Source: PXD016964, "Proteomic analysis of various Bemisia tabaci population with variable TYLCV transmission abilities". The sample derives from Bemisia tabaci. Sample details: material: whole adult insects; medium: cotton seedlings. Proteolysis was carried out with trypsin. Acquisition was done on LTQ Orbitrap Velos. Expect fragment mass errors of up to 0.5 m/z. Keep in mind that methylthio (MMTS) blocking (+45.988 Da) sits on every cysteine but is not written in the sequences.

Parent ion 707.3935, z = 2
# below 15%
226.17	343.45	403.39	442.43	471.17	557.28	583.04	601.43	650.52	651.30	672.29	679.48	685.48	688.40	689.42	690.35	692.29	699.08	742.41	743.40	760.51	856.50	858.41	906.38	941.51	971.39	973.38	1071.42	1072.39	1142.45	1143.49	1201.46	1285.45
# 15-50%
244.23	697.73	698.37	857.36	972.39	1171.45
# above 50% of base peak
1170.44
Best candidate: IVMELRN[Deamidated]DVVPK, firm
Mods: deamidation on N7; Chemical formula: C62H108N16O19S; Calculated mass: 1412.7697 Da; Precursor mass error: +1.9 ppm; Bond coverage: 7 of 11; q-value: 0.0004; Order not shown by the fragments: I1-V2, M3-E4, L5-R6, P11-K12
Peak annotations: 226.17 (y2-H2O), 244.23 (y2), 442.43 (y4), 471.17 (y8^2), 557.28 (y5), 601.43 (y10^2), 672.29 (y6), 698.37 (prec-H2O^2), 699.08 (prec-NH3^2), 742.41 (b6), 743.40 (b6 iso1), 857.36 (b7), 858.41 (b7 iso1), 941.51 (y8), 972.39 (b8), 973.38 (b8 iso1), 1071.42 (b9), 1072.39 (b9 iso1), 1170.44 (b10), 1171.45 (b10 iso1), 1201.46 (y10)